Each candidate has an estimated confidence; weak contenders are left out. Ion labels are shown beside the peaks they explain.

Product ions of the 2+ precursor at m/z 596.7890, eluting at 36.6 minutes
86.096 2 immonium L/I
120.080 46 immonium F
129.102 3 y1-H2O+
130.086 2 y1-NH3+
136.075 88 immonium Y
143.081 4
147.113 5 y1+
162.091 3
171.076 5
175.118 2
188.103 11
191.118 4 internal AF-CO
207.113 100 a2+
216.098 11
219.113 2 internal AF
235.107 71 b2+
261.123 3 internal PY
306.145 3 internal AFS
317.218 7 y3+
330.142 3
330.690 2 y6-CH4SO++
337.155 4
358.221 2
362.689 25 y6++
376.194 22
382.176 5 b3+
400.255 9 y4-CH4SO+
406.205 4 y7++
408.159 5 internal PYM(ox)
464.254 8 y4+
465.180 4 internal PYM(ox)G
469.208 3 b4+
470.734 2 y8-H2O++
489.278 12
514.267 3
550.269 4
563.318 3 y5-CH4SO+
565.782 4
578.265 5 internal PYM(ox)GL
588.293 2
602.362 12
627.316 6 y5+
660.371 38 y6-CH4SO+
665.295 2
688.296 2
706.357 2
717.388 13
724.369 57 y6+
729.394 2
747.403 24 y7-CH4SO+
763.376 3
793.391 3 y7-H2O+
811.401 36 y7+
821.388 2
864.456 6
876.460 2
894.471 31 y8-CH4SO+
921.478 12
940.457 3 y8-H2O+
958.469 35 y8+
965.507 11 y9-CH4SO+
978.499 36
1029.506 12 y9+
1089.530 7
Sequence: YAFSPYM(ox)GLK
Confidence: confident, 99%
Modifications: oxidation on M7
Molecular formula: C57H81N11O15S
Calculated monoisotopic mass: 1191.5634 Da
Error: +0.0 ppm
Matched intensity: 77%
Bonds covered: 8 of 9
Precursor neutral mass: 1191.563 Da
Stretches of unproven order: G8-L9
Apparently also in the isolation window: NTGGFDLIGSGR (2+), giving y1+ 175.12, b2+ 216.10, b4+ 330.14, y4+ 376.19, y5+ 489.28, y6+ 602.36, y7+ 717.39, y8+ 864.46, y9+ 921.48, y10+ 978.50

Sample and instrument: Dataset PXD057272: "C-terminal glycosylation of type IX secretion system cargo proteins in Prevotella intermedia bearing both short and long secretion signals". Source species: Prevotella intermedia ATCC 25611 = DSM 20706. Recorded for this sample: strain: ATCC 25611; medium: brain-heart infusion and tryptic soy broth with hemin, vitamin K and cysteine; time: 24 h growth. Digestion of the proteins employed trypsin. Which instrument? Orbitrap Fusion Lumos.